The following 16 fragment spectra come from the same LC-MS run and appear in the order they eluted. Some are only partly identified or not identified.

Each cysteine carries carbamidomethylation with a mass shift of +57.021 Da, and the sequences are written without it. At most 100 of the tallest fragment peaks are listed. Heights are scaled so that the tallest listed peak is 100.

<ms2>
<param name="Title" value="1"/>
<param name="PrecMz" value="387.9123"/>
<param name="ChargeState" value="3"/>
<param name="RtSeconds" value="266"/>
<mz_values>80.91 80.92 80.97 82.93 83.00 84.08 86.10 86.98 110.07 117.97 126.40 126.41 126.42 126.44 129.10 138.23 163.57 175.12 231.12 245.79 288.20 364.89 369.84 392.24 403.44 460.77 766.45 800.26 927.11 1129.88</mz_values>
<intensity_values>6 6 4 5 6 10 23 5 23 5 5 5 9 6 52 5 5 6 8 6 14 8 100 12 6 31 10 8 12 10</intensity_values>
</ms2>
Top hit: LKHPIREIR
Chance of being right: 0.85
Runners-up: none
Protein: Phospholipase (SMACR_01204, A0A8S8ZX26); Residues: 26-34; Taxon: Sordaria macrospora; Neutral mass: 1160.715 Da; Order not fixed by the main ion series: L1-K2, P4-E7
Peak labels:
- y1, 175.12
- y2, 288.20
- y6^2+, 392.24
- y7^2+, 460.77
- y6-NH3, 766.45
- immonium K-NH3, 84.08
- immonium L/I, 86.10
- immonium H, 110.07

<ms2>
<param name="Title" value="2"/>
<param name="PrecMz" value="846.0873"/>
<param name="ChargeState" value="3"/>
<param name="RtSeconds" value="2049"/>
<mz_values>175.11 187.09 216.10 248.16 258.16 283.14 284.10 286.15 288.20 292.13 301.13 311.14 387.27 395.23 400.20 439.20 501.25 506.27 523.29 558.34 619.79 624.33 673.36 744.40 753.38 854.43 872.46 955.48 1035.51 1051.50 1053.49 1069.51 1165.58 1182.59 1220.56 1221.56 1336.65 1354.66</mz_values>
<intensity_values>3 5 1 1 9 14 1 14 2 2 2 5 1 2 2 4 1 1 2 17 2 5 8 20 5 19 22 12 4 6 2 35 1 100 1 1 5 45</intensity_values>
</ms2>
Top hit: none found
Neutral mass: 2535.240 Da

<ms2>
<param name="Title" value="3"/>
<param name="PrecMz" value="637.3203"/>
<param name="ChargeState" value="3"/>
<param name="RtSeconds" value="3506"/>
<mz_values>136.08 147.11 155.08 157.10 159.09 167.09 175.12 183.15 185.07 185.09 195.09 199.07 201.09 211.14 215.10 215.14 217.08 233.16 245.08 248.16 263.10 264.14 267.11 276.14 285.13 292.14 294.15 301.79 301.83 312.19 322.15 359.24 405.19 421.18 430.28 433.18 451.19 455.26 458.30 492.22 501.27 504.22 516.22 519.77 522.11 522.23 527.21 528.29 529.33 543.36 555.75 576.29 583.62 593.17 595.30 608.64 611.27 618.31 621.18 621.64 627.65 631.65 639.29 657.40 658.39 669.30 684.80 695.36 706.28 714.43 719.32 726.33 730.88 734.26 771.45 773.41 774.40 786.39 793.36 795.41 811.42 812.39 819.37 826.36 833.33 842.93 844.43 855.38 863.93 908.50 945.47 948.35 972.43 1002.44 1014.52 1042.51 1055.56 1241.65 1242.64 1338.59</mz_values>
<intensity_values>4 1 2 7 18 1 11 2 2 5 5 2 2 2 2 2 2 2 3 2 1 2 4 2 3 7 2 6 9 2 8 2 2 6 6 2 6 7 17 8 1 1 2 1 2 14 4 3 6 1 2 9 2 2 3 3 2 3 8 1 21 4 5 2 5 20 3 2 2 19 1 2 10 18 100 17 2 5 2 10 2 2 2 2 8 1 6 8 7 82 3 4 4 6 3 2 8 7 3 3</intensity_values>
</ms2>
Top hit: unassigned
Neutral mass: 1908.939 Da

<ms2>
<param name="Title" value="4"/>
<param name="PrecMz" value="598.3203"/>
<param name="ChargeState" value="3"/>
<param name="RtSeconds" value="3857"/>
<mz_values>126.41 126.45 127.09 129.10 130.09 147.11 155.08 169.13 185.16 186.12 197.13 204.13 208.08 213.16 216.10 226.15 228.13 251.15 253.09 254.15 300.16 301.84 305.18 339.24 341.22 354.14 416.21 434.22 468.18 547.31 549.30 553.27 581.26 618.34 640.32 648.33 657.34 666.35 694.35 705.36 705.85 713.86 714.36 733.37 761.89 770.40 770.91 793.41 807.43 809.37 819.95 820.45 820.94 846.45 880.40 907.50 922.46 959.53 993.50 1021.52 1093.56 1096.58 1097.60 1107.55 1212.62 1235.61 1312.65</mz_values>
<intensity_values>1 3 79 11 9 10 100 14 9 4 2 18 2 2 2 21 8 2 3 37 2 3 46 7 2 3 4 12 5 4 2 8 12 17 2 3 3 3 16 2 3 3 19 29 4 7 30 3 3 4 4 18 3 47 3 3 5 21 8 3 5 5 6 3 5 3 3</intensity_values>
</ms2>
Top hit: unassigned
Neutral mass: 1791.939 Da

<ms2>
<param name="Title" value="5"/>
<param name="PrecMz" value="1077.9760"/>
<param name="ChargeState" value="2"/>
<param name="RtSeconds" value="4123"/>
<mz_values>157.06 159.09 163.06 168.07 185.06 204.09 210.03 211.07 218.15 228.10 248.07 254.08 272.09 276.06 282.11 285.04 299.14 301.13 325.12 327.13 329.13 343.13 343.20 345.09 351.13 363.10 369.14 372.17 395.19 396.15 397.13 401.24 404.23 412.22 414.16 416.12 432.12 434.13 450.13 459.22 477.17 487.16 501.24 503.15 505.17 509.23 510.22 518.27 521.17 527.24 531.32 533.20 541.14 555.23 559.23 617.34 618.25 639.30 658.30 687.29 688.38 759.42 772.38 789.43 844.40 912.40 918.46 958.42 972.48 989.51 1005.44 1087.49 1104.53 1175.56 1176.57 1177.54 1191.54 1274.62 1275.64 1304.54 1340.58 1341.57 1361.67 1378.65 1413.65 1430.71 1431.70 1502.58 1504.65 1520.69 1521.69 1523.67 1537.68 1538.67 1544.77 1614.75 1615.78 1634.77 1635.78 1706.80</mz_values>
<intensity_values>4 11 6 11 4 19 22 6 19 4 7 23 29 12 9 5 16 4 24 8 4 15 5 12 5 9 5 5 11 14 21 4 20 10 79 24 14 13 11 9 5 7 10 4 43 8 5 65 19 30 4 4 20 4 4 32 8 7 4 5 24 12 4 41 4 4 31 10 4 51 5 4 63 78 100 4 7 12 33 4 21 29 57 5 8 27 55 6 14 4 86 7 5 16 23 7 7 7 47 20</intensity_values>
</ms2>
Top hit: no peptide assigned
Neutral mass: 2153.937 Da

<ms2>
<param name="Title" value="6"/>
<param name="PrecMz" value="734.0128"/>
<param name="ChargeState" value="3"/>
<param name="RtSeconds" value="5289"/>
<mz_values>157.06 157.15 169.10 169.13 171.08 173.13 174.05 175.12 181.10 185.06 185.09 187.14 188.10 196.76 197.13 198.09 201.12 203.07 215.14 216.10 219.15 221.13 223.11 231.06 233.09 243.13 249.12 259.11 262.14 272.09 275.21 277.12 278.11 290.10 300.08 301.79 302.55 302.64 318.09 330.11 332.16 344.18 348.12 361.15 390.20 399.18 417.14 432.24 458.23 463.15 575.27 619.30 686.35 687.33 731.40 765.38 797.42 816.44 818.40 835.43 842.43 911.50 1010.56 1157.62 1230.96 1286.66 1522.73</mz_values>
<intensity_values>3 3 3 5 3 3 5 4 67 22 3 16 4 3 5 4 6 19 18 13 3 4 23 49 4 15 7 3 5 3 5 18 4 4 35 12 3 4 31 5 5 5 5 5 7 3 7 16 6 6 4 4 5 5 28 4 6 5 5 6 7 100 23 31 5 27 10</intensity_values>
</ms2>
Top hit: not identified
Neutral mass: 2199.017 Da

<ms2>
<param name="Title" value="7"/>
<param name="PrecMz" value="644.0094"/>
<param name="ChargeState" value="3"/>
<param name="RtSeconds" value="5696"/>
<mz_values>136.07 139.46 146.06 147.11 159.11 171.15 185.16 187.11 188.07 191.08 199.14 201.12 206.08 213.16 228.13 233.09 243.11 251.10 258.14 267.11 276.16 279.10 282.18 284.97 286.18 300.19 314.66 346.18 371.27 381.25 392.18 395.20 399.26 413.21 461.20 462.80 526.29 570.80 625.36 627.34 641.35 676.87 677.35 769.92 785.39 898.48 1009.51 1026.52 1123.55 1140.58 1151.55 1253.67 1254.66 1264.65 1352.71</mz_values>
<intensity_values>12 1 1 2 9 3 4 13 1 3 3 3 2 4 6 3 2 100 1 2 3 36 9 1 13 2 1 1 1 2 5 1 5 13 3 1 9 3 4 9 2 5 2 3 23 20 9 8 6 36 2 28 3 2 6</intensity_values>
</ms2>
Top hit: no peptide assigned
Neutral mass: 1929.006 Da

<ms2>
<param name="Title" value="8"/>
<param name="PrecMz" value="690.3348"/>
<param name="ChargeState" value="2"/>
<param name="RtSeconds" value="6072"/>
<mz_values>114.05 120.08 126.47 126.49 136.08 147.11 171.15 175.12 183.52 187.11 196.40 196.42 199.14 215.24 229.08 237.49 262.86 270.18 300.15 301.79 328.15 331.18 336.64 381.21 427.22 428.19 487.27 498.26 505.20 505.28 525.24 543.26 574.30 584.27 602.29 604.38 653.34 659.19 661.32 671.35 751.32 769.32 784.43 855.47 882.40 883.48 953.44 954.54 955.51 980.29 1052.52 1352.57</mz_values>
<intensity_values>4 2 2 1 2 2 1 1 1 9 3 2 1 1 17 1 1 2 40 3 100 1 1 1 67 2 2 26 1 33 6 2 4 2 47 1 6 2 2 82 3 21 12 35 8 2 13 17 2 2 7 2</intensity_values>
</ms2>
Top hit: no reliable match
Neutral mass: 1378.655 Da

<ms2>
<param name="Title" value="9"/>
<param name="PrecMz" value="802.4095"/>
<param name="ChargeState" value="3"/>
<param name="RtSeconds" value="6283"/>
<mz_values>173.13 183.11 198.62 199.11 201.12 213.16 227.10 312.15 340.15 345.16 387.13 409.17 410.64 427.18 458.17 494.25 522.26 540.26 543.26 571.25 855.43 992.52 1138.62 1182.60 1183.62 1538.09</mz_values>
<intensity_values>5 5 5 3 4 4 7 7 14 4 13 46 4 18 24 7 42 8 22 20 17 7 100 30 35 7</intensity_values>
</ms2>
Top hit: no peptide assigned
Neutral mass: 2404.207 Da

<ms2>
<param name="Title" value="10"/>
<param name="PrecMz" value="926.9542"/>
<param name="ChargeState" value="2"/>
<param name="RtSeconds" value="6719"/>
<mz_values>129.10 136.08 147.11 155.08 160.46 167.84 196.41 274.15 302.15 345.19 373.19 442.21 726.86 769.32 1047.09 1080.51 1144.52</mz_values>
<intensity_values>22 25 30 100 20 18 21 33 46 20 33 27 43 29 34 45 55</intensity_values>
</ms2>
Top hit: no confident match
Neutral mass: 1851.894 Da

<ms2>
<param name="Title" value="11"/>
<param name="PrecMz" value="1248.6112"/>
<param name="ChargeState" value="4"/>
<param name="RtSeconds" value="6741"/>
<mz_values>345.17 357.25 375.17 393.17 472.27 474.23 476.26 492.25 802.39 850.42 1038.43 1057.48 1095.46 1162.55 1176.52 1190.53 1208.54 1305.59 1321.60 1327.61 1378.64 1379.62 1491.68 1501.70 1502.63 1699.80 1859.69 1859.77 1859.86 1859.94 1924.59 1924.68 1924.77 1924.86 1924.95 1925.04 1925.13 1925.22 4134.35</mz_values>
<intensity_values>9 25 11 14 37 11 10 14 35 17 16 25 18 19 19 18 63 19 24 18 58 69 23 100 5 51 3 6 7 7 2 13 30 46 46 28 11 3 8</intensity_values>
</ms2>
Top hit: unidentified
Neutral mass: 4990.416 Da

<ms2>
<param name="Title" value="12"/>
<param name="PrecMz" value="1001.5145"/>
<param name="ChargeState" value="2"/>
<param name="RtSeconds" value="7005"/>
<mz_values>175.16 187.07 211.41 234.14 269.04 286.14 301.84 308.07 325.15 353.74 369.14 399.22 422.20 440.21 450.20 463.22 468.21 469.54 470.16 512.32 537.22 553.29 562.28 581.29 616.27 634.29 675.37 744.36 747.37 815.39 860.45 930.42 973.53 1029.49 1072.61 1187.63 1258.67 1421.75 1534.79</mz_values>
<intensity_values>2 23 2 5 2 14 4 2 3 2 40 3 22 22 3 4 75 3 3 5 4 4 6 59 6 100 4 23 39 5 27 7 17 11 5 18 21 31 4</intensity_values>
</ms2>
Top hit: no peptide assigned
Neutral mass: 2001.014 Da

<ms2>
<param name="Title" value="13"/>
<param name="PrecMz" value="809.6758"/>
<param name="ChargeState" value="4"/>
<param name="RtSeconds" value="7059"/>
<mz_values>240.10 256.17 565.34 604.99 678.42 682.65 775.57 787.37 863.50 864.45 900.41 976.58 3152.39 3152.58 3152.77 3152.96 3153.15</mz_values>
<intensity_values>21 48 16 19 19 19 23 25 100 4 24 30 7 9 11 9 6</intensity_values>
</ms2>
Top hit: LAAITEVPTDSKEWYGVAEQAINAIYAIAK
Chance of being right: 0.60
Runners-up: none
Neutral mass: 3234.674 Da
Peak labels:
- y5, 565.34
- y6, 678.42
- y8, 863.50
- y9, 976.58
- b3, 256.17

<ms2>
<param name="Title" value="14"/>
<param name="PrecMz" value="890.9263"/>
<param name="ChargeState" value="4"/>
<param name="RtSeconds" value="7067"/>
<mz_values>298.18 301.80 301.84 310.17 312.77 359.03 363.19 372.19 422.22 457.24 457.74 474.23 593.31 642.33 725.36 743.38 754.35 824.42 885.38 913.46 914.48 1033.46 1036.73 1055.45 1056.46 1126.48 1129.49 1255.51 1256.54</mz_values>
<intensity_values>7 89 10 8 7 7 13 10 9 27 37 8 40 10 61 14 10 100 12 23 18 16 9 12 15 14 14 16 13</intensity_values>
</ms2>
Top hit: unknown
Neutral mass: 3559.676 Da

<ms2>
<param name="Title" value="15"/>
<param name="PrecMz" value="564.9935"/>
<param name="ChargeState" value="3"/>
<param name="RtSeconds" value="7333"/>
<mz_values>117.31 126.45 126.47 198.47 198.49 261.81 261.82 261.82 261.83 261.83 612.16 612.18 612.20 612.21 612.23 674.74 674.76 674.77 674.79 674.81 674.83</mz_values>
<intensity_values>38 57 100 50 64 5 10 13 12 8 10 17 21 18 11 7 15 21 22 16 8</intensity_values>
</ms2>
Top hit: unassigned
Neutral mass: 1691.959 Da

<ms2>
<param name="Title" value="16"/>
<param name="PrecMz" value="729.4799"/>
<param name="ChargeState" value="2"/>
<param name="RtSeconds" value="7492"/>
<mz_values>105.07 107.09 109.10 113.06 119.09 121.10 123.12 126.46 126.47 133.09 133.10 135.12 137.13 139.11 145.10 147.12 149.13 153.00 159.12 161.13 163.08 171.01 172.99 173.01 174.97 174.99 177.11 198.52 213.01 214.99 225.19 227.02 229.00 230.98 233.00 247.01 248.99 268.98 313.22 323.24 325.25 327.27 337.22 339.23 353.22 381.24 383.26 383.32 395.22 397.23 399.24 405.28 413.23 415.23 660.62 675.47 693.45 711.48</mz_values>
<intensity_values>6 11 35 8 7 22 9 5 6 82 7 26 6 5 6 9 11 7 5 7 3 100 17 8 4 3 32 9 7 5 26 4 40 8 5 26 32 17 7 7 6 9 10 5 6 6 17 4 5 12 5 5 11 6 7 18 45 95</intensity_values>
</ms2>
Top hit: unidentified
Neutral mass: 1456.945 Da

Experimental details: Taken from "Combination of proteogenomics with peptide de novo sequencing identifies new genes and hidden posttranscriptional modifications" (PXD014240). The analysed material came from Sordaria macrospora. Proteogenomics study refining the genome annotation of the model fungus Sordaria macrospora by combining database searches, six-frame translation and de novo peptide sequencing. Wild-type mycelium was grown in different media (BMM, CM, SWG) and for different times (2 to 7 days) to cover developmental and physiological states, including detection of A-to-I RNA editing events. Recorded for this sample: strain: R19027 (wild type); genotype: wild type; genome: PRJNA391581; material: mycelium; time: 7 days; medium: BMM liquid medium; method: trypsin digestion, pH 8. The proteins had been digested by trypsin.